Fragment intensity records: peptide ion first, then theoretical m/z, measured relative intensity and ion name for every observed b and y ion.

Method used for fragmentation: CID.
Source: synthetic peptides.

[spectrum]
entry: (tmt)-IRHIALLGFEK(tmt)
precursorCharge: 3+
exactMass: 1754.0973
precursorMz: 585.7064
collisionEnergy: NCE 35
| m/z | intensidade | atribuição |
| :--- | :--- | :--- |
| 188.6415 | 1 | y1^2+ |
| 250.1813 | 1 | b2^2+ |
| 318.7108 | 4 | b3^2+ |
| 326.6970 | 3 | y3^2+ |
| 343.2543 | 4 | b1 |
| 375.2528 | 11 | b4^2+ |
| 376.2757 | 38 | y1 |
| 410.7714 | 37 | b5^2+ |
| 411.7498 | 12 | y5^2+ |
| 467.3134 | 71 | b6^2+ |
| 468.2918 | 36 | y6^2+ |
| 499.3554 | 7 | b2 |
| 505.3183 | 35 | y2 |
| 523.8555 | 68 | b7^2+ |
| 552.3661 | 39 | b8^2+ |
| 560.3524 | 2 | y8^2+ |
| 625.9004 | 12 | b9^2+ |
| 628.8818 | 3 | y9^2+ |
| 636.4143 | 3 | b3 |
| 652.3867 | 29 | y3 |
| 690.4217 | 35 | b10^2+ |
| 706.9324 | 7 | y10^2+ |
| 709.4082 | 100 | y4 |
| 749.4984 | 3 | b4 |
| 820.5355 | 7 | b5 |
| 822.4922 | 28 | y5 |
| 933.6195 | 10 | b6 |
| 935.5764 | 10 | y6 |
| 1006.6135 | 5 | y7 |
| 1046.7036 | 4 | b7 |
| 1103.7251 | 3 | b8 |
| 1119.6975 | 1 | y8 |
| 1256.7565 | 1 | y9 |

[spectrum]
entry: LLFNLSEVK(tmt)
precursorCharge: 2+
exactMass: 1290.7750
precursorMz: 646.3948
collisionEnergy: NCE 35
| m/z | intensidade | atribuição |
| :--- | :--- | :--- |
| 227.1754 | 6 | b2 |
| 374.2438 | 3 | b3 |
| 376.2757 | 92 | y1 |
| 475.3441 | 76 | y2 |
| 488.2867 | 12 | b4 |
| 533.3107 | 24 | y7^2+ |
| 589.8528 | 5 | y8^2+ |
| 601.3708 | 38 | b5 |
| 604.3867 | 34 | y3 |
| 688.4028 | 7 | b6 |
| 691.4188 | 100 | y4 |
| 804.5028 | 14 | y5 |
| 817.4454 | 28 | b7 |
| 916.5139 | 40 | b8 |
| 918.5458 | 19 | y6 |
| 1065.6141 | 4 | y7 |

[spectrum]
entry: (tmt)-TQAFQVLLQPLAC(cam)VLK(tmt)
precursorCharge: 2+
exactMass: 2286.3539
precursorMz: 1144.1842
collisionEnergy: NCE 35
| m/z | intensidade | atribuição |
| :--- | :--- | :--- |
| 376.2757 | 10 | y1 |
| 459.2765 | 4 | b2 |
| 489.3598 | 7 | y2 |
| 530.3136 | 5 | b3 |
| 588.4282 | 2 | y3 |
| 677.3820 | 5 | b4 |
| 748.4589 | 12 | y4 |
| 805.4406 | 16 | b5 |
| 819.4960 | 3 | y5 |
| 904.5090 | 36 | b6 |
| 1017.5930 | 46 | b7 |
| 1029.6328 | 100 | y7 |
| 1130.6771 | 37 | b8 |
| 1157.6914 | 22 | y8 |
| 1258.7357 | 59 | b9 |
| 1270.7754 | 24 | y9 |
| 1383.8595 | 26 | y10 |
| 1468.8726 | 3 | b11 |
| 1482.9280 | 10 | y11 |
| 1539.9097 | 3 | b12 |
| 1610.9865 | 7 | y12 |
| 1758.0549 | 3 | y13 |
| 1799.0087 | 3 | b14 |
| 1829.0920 | 2 | y14 |
| 1912.0928 | 4 | b15 |
| 1957.1506 | 2 | y15 |

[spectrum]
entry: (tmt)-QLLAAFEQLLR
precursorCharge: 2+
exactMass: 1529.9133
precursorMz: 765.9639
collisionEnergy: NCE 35
| m/z | intensidade | atribuição |
| :--- | :--- | :--- |
| 288.2030 | 3 | y2 |
| 329.6978 | 2 | y5^2+ |
| 358.2288 | 79 | b1 |
| 401.2871 | 3 | y3 |
| 471.3128 | 70 | b2 |
| 529.3456 | 61 | y4 |
| 530.8111 | 12 | y9^2+ |
| 584.3969 | 79 | b3 |
| 587.3531 | 1 | y10^2+ |
| 655.4340 | 62 | b4 |
| 658.3882 | 12 | y5 |
| 726.4711 | 69 | b5 |
| 805.4567 | 26 | y6 |
| 873.5396 | 37 | b6 |
| 876.4938 | 50 | y7 |
| 947.5309 | 100 | y8 |
| 1002.5822 | 49 | b7 |
| 1060.6150 | 83 | y9 |
| 1130.6407 | 25 | b8 |
| 1173.6990 | 82 | y10 |
| 1243.7247 | 22 | b9 |
| 1356.8088 | 20 | b10 |

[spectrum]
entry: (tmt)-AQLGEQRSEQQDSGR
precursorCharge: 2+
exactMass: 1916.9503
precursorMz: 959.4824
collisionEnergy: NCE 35
| m/z | intensidade | atribuição |
| :--- | :--- | :--- |
| 301.2073 | 5 | b1 |
| 319.1725 | 68 | y3 |
| 410.1832 | 2 | y7^2+ |
| 429.2659 | 12 | b2 |
| 434.1994 | 6 | y4 |
| 506.7905 | 2 | b7^2+ |
| 542.3500 | 8 | b3 |
| 562.2579 | 8 | y5 |
| 595.7791 | 8 | y10^2+ |
| 599.3714 | 11 | b4 |
| 614.8278 | 11 | b9^2+ |
| 660.3004 | 3 | y11^2+ |
| 678.8571 | 3 | b10^2+ |
| 690.3165 | 24 | y6 |
| 728.4140 | 41 | b5 |
| 742.8864 | 11 | b11^2+ |
| 745.3531 | 11 | y13^2+ |
| 800.3998 | 61 | b12^2+ |
| 819.3591 | 6 | y7 |
| 843.9159 | 15 | b13^2+ |
| 856.4726 | 14 | b6 |
| 872.4266 | 20 | b14^2+ |
| 906.3912 | 23 | y8 |
| 1012.5737 | 8 | b7 |
| 1099.6057 | 6 | b8 |
| 1190.5509 | 9 | y10 |
| 1228.6483 | 33 | b9 |
| 1356.7069 | 3 | b10 |
| 1376.6149 | 2 | y12 |
| 1484.7655 | 5 | b11 |
| 1599.7925 | 100 | b12 |
| 1617.7576 | 3 | y14 |
| 1743.8459 | 6 | b14 |

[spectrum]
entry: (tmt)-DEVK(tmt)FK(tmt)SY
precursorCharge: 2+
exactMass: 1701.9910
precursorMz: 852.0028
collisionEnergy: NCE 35
| m/z | intensidade | atribuição |
| :--- | :--- | :--- |
| 345.1971 | 13 | b1 |
| 474.2397 | 15 | b2 |
| 539.3209 | 10 | b5^2+ |
| 565.8524 | 6 | y5^2+ |
| 573.3082 | 6 | b3 |
| 615.3865 | 23 | y6^2+ |
| 626.3711 | 14 | y3 |
| 679.9078 | 100 | y7^2+ |
| 717.9498 | 64 | b6^2+ |
| 761.4658 | 39 | b7^2+ |
| 773.4395 | 69 | y4 |
| 930.5660 | 19 | b4 |
| 1077.6345 | 9 | b5 |
| 1130.6974 | 17 | y5 |
| 1229.7659 | 12 | y6 |
| 1358.8083 | 12 | y7 |

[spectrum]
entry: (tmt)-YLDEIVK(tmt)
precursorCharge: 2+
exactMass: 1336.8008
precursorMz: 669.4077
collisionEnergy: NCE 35
| m/z | intensidade | atribuição |
| :--- | :--- | :--- |
| 359.2390 | 3 | y4^2+ |
| 376.2757 | 24 | y1 |
| 393.2336 | 20 | b1 |
| 475.3441 | 22 | y2 |
| 506.3176 | 17 | b2 |
| 588.4282 | 20 | y3 |
| 621.3445 | 100 | b3 |
| 717.4708 | 65 | y4 |
| 750.3871 | 21 | b4 |
| 832.4977 | 20 | y5 |
| 863.4712 | 19 | b5 |
| 945.5818 | 20 | y6 |
| 962.5396 | 16 | b6 |

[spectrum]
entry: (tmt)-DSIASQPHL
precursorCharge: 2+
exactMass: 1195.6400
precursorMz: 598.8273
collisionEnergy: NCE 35
| m/z | intensidade | atribuição |
| :--- | :--- | :--- |
| 269.1608 | 9 | y2 |
| 345.1971 | 5 | b1 |
| 366.2136 | 41 | y3 |
| 432.2292 | 2 | b2 |
| 494.2722 | 1 | y4 |
| 533.2800 | 82 | b8^2+ |
| 545.3132 | 10 | b3 |
| 581.3042 | 7 | y5 |
| 616.3503 | 14 | b4 |
| 652.3413 | 2 | y6 |
| 703.3824 | 12 | b5 |
| 765.4254 | 1 | y7 |
| 831.4410 | 100 | b6 |
| 852.4574 | 4 | y8 |
| 928.4937 | 2 | b7 |

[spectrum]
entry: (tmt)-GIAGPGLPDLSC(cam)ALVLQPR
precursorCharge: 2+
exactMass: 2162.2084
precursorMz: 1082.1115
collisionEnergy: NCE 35
| m/z | intensidade | atribuição |
| :--- | :--- | :--- |
| 400.2757 | 20 | b2 |
| 471.3128 | 23 | b3 |
| 513.3143 | 7 | y4 |
| 528.3343 | 24 | b4 |
| 612.3828 | 5 | y5 |
| 625.3871 | 2 | b5 |
| 682.4086 | 32 | b6 |
| 684.8688 | 1 | y12^2+ |
| 725.4669 | 3 | y6 |
| 795.4926 | 65 | b7 |
| 796.5040 | 20 | y7 |
| 818.4480 | 2 | y15^2+ |
| 956.5346 | 7 | y8 |
| 1007.5723 | 48 | b9 |
| 1043.5667 | 12 | y9 |
| 1120.6564 | 6 | b10 |
| 1156.6506 | 65 | y10 |
| 1207.6884 | 3 | b11 |
| 1271.6776 | 3 | y11 |
| 1367.7190 | 2 | b12 |
| 1368.7303 | 100 | y12 |
| 1438.7562 | 4 | b13 |
| 1481.8145 | 7 | y13 |
| 1538.8359 | 5 | y14 |
| 1551.8402 | 7 | b14 |
| 1635.8887 | 24 | y15 |
| 1650.9087 | 6 | b15 |
| 1692.9102 | 23 | y16 |
| 1763.9473 | 20 | y17 |
| 1877.0314 | 2 | y18 |
| 1892.0513 | 5 | b17 |
| 1989.1040 | 1 | b18 |

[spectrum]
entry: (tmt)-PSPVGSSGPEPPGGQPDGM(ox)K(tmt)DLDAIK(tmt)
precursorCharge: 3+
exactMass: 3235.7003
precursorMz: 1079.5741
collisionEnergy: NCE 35
| m/z | intensidade | atribuição |
| :--- | :--- | :--- |
| 376.2757 | 19 | y1 |
| 414.2550 | 5 | b2 |
| 560.3969 | 57 | y3 |
| 610.3762 | 10 | b4 |
| 630.9000 | 5 | y7^2+ |
| 667.3976 | 5 | b5 |
| 675.4238 | 5 | y4 |
| 732.9285 | 52 | y9^2+ |
| 754.4297 | 10 | b6 |
| 788.5079 | 29 | y5 |
| 838.9683 | 24 | y11^2+ |
| 841.4617 | 14 | b7 |
| 898.4832 | 10 | b8 |
| 903.5349 | 10 | y6 |
| 931.5083 | 5 | y13^2+ |
| 960.0190 | 5 | y14^2+ |
| 995.5359 | 5 | b9 |
| 1008.5454 | 10 | y15^2+ |
| 1057.0718 | 76 | y16^2+ |
| 1124.5785 | 100 | b10 |
| 1167.5936 | 10 | b20^2+ |
| 1170.1195 | 5 | y18^2+ |
| 1198.6302 | 10 | y19^2+ |
| 1225.1072 | 14 | b21^2+ |
| 1242.1462 | 10 | y20^2+ |
| 1260.7927 | 5 | y7 |
| 1281.6492 | 10 | b22^2+ |
| 1314.1730 | 5 | y22^2+ |
| 1339.1626 | 71 | b23^2+ |
| 1374.6812 | 10 | b24^2+ |
| 1375.7056 | 10 | b13 |
| 1412.2335 | 5 | y24^2+ |
| 1431.2233 | 5 | b25^2+ |
| 1432.7269 | 10 | b14 |
| 1464.8496 | 10 | y9 |
| 1560.7855 | 24 | b15 |
| 1676.9293 | 10 | y11 |
| 1772.8652 | 48 | b17 |